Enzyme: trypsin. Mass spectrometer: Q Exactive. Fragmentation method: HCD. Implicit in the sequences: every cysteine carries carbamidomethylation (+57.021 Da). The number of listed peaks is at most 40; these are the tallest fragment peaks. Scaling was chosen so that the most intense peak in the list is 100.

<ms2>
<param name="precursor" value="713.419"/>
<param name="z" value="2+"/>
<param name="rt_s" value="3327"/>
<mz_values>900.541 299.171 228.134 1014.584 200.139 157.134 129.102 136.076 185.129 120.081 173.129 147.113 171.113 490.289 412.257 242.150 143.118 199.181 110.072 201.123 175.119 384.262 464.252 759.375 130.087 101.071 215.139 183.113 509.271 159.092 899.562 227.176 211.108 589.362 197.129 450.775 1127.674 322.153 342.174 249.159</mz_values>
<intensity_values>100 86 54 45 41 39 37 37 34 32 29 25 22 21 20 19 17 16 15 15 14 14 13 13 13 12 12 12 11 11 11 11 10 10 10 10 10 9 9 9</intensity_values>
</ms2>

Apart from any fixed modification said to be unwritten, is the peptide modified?
The answer is no.

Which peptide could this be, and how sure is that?
ALNLNPTLVTIEK
Reliability: 0.99

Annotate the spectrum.
129.102 → y1-H2O+
130.087 → y1-NH3+
147.113 → y1+
157.134 → a2+
173.129 → VT-CO internal
183.113 → VT-H2O internal
185.129 → b2+
197.129 → TL-H2O internal
200.139 → LN-CO internal
201.123 → VT internal
215.139 → TL internal
228.134 → LN internal
299.171 → b3+
384.262 → a4+
412.257 → b4+
450.775 → y8++
490.289 → y4+
509.271 → b5-NH3+
589.362 → y5+
900.541 → y8+
1014.584 → y9+
1127.674 → y10+

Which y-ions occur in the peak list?
y1, y4, y5, y8, y9 and y10.

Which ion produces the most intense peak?
m/z 900.541 is labelled y8+, which refers to the last 8 residues (PTLVTIEK), charge 1+.

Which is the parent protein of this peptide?
Myosin light chain alkali (PSYICH_LOCUS12988, A0A9P0GK47), residues 38 to 50.

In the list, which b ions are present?
b2, b3 and b4.